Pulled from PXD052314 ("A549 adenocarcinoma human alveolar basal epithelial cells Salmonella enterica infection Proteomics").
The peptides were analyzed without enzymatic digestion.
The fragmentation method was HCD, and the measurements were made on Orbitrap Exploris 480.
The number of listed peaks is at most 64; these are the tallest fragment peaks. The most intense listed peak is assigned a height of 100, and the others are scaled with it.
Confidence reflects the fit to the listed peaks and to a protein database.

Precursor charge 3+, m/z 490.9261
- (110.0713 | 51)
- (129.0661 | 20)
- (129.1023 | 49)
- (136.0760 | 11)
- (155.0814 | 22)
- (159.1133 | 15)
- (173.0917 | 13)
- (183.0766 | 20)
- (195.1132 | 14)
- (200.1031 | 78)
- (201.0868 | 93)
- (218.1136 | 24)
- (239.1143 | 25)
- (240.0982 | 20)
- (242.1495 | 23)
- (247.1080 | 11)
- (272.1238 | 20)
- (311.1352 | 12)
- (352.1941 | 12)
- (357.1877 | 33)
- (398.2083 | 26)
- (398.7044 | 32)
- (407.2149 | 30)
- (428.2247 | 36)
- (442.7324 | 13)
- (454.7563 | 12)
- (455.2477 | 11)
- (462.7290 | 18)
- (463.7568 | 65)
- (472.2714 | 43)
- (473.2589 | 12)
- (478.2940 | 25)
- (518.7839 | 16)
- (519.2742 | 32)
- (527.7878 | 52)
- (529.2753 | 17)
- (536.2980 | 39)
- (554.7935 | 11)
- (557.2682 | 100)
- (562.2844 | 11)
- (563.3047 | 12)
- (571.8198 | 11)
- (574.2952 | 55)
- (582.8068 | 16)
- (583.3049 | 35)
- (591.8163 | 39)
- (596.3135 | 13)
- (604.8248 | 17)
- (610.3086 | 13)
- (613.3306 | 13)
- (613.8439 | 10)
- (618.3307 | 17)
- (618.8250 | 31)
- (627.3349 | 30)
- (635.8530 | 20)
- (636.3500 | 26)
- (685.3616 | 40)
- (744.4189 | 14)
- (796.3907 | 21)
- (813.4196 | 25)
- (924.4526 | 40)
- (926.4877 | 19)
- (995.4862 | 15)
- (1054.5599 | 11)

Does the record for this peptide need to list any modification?
The answer is no.

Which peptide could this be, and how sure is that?
- RAEAEKQLQQAQA (0.99)

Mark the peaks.
200.1031: y2-H2O; 201.0868: y2-NH3; 218.1136: y2; 242.1495: internal QL; 272.1238: y3-NH3; 357.1877: b3; 398.2083: b7-H2O^2; 398.7044: b7-NH3^2; 407.2149: b7^2; 428.2247: b4; 454.7563: b8-H2O^2; 455.2477: b8-NH3^2; 463.7568: b8^2; 518.7839: b9-H2O^2; 519.2742: b9-NH3^2; 527.7878: b9^2; 529.2753: a5; 557.2682: b5; 582.8068: b10-H2O^2; 583.3049: b10-NH3^2; 591.8163: b10^2; 618.3307: b11-H2O^2; 618.8250: b11-NH3^2; 627.3349: b11^2; 685.3616: b6; 796.3907: b7-NH3; 813.4196: b7; 1054.5599: b9

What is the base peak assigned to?
The peak at m/z 557.2682 is assigned to b5, which represents the first 5 residues (RAEAE), charge 1+.

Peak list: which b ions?
b3, b4, b5, b6, b7, b8, b9, b10 and b11.